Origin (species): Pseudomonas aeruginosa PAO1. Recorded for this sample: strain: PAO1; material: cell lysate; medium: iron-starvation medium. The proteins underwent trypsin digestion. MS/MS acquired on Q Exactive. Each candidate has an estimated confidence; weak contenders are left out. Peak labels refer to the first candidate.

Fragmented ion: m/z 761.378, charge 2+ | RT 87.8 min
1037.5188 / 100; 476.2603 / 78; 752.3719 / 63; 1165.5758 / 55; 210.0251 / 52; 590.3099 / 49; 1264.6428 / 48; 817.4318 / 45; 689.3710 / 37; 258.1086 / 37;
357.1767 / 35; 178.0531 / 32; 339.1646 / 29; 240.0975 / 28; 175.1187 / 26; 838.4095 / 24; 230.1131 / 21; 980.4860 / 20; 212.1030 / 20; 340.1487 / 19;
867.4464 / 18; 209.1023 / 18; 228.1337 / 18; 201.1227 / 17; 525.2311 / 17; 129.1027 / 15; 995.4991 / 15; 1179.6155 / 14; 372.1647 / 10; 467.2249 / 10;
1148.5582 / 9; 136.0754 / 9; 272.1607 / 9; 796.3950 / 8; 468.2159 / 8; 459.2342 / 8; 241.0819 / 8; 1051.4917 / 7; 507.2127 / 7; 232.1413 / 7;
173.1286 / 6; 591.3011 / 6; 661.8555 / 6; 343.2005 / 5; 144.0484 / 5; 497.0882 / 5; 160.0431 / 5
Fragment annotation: [(175.1187, "y_1 +R"), (232.1413, "y_2 +G"), (476.2603, "y_4 +PF"), (590.3099, "y_5 +N"), (689.3710, "y_6 +V"), (817.4318, "y_7 +Q"), (980.4860, "y_8 +Y"), (1037.5188, "y_9 +G"), (1165.5758, "y_10 +Q"), (1264.6428, "y_11 +V"), (258.1086, "b_2 +QE"), (357.1767, "b_3 +V"), (459.2342, "y_4-17"), (1148.5582, "y_10-17"), (240.0975, "b_2-18"), (241.0819, "b_2-17"), (339.1646, "b_3-18"), (340.1487, "b_3-17"), (467.2249, "b_4-18"), (525.2311, "b_5-17"), (230.1131, "a_2"), (752.3719, "prec-18^2+"), (212.1030, "int NP"), (228.1337, "int VQ"), (136.0754, "imm. Y")]
Sequence: QEVQGYQVNPFGR (99%)
Mods: none | Matched intensity: 73% | Bond coverage: 10 of 12 | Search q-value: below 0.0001 | Source protein: Probable di/tripeptide-binding protein 5 (dppA5, A0A0H2ZI72) | Location: 504-516 | Organism: Pseudomonas aeruginosa | Precursor neutral mass: 1520.741 Da | Order taken from the database: Q1-E2, P10-F11